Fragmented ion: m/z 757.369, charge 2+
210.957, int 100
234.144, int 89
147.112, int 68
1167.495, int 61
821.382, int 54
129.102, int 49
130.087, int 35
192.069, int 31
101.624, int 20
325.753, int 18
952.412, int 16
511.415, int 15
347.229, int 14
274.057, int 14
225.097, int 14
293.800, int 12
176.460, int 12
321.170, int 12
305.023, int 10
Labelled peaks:
147.112,y1
234.144,y2
347.229,y3
821.382,b7
952.412,b8
1167.495,b10
129.102,y1-H2O
130.087,y1-NH3
Likeliest peptide: RVSSFEDMTNLSK
ID confidence: 90%
Close rivals: -
Theoretical neutral mass: 1512.7242 Da
Explained intensity: 60%
Bonds covered: 5 of 12
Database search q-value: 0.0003
Taxon: Bacillus subtilis
Residues whose order the peaks leave open: R1-D7, T9-N10

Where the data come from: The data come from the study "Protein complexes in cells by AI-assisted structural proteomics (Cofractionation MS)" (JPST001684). The biological source of the sample is Bacillus subtilis subsp. subtilis str. 168. Experimental condition: strain: 168. The peptides come from proteins digested with trypsin. Measurements were performed with Q Exactive as the instrument.